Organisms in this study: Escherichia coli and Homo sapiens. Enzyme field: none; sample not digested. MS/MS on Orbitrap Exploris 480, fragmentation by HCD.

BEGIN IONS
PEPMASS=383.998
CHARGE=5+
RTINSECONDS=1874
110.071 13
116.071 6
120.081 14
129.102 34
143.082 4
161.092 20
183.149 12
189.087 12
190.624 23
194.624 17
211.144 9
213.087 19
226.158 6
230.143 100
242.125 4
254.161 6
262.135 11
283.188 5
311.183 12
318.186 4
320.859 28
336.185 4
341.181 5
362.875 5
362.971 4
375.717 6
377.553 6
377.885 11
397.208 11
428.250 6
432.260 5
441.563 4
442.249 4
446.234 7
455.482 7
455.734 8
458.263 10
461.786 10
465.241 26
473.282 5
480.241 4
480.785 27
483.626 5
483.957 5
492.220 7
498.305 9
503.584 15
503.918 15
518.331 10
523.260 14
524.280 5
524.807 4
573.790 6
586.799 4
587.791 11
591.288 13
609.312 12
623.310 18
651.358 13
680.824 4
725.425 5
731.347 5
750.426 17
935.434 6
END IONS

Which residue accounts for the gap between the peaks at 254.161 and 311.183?
Difference 57.022, in line with glycine (G) (residue mass 57.021).

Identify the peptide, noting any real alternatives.
PRGPDGFSRGFAPDGRRA, probability 99%

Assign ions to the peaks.
120.081 immonium F, 230.143 y(4)++, 254.161 b(2), 262.135 b(5)++, 283.188 a(3), 311.183 b(3), 336.185 y(6)++, 397.208 y(11)+++, 442.249 y(4)-NH3, 446.234 y(12)+++, 465.241 y(13)+++, 503.584 y(14)+++, 503.918 y(14)+++ iso1, 523.260 b(5), 586.799 y(11)-NH3++, 587.791 b(11)++, 623.310 b(12)++

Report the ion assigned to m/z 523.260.
The peak at m/z 523.260 is the ion b(5), which here means the first 5 residues (PRGPD), charge 1+.